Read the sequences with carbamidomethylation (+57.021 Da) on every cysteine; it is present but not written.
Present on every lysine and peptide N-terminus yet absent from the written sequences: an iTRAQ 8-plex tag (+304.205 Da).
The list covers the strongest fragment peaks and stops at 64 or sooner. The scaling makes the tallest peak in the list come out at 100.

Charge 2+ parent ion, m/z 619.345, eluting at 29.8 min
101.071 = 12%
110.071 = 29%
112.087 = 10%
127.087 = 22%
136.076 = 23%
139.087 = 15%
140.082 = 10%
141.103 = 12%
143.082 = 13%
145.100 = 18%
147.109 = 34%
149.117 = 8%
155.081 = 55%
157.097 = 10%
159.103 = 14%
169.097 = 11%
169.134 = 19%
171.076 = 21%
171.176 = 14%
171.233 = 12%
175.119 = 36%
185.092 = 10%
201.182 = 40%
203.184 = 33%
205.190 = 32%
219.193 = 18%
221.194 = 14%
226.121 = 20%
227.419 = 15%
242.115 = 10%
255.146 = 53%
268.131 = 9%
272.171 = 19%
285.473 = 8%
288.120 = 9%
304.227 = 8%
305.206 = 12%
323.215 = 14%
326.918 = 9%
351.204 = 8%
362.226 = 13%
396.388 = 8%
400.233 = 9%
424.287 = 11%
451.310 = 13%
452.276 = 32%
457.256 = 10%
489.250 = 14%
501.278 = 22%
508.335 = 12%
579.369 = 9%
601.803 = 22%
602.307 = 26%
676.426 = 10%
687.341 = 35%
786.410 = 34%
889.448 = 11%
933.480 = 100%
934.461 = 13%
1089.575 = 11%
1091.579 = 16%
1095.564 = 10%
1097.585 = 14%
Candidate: FVGETQPR [99%]
PTMs: only the fixed ones
Theoretical neutral mass: 1236.6769 Da
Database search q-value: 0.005
Order taken from the database: G3-E4
Fragment ions: Imm-Q 101.071, Imm-R-NH3 112.087, y1 175.119, y2-NH3 255.146, y2 272.171, internal GET 288.120, y3 400.233, a1 424.287, b1 452.276, y4 501.278, y6 687.341, y7 786.410

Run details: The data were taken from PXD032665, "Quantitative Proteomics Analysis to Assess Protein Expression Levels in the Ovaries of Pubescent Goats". In terms of species, the sample is from Capra hircus. Protease used: trypsin. Data were collected on Q Exactive HF.